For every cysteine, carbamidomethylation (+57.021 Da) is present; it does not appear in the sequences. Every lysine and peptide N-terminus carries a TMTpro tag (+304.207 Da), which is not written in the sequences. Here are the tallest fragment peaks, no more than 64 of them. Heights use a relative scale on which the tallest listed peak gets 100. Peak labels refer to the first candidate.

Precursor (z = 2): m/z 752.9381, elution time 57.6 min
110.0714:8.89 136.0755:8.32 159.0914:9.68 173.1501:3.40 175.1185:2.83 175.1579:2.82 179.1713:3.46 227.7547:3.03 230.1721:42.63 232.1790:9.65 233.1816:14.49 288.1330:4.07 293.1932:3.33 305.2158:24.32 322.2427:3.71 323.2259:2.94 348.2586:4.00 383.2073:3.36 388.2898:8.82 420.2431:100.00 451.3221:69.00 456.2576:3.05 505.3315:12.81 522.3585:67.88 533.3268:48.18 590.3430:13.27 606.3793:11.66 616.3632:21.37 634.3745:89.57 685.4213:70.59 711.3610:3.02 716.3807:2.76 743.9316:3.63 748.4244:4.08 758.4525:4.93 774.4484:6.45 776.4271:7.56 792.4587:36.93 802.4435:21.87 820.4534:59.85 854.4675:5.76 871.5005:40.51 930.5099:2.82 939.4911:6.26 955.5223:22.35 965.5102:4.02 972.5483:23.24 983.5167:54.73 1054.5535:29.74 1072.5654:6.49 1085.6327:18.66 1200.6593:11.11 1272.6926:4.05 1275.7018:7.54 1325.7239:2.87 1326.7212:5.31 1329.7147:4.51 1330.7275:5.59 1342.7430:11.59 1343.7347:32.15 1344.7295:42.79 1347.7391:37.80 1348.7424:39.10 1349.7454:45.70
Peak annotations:
y1 451.3221
y2 522.3585
y3 685.4213
y4 871.5005
y5 972.5483
y6 1085.6327
b1 420.2431
b2 533.3268
b3 634.3745
b4 820.4534
b5 983.5167
b6 1054.5535
y4-NH3 854.4675
y5-NH3 955.5223
b3-H2O 616.3632
b4-H2O 802.4435
b5-H2O 965.5102
a2 505.3315
a3 606.3793
a4 792.4587
p-H2O++ 743.9316
int. TW 288.1330
Imm-Y 136.0755
Imm-W 159.0914
intact tag 305.2158
Putative peptide: DLTWYAK - 0.99
PTMs: only the fixed ones
Chemical formula: C59[13C]14H111N11[15N]4O18
Matched intensity: 67%
Backbone bonds with an ion: 6 of 6
Organism: Homo sapiens
Order not shown by the fragments: none

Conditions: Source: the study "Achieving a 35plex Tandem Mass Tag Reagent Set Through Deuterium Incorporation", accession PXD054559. Sample organism: Homo sapiens. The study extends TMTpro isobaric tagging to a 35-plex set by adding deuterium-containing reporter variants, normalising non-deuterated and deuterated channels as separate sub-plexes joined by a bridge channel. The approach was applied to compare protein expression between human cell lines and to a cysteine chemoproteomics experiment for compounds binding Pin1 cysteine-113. Sample details: material: cells. Proteins were subjected to digestion with trypsin. The experiment used HCD for fragmentation.